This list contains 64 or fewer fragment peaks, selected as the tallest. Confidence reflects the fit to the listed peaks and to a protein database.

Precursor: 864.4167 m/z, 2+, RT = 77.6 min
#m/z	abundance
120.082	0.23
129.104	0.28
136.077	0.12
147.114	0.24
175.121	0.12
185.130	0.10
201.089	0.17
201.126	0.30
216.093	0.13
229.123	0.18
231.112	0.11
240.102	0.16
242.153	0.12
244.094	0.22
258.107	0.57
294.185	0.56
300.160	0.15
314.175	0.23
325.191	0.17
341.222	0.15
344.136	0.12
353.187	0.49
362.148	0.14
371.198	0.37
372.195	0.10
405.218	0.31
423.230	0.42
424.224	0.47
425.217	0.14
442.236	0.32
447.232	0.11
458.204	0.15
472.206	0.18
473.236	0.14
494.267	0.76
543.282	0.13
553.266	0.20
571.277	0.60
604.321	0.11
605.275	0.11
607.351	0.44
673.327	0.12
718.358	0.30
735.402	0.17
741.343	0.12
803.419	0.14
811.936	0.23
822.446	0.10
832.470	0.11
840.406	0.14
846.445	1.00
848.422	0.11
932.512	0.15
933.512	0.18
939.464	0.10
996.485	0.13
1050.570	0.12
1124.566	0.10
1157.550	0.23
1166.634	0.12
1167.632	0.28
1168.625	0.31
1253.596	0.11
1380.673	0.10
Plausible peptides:
1. DIQDVSMVVNYDMAK [likely]
Neutral mass: 1726.819 Da
Ions assigned: 147.11 [y1]; 840.41 [y7]; 939.46 [y8]; 1157.55 [y10]; 229.12 [b2]; 472.21 [b4]; 571.28 [b5]; 129.10 [y1-H2O]; 741.34 [y13-H2O^2]; 553.27 [b5-H2O]; 201.13 [a2]; 543.28 [a5]; 136.08 [imm(Y)]

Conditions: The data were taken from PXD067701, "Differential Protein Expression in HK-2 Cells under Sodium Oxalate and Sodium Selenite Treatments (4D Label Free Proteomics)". Origin (species): Homo sapiens. Sample details: strain: HK-2; material: cells; treatment: sodium oxalate. Enzyme: trypsin. The measurements used Q Exactive as the mass spectrometer and HCD for fragmentation.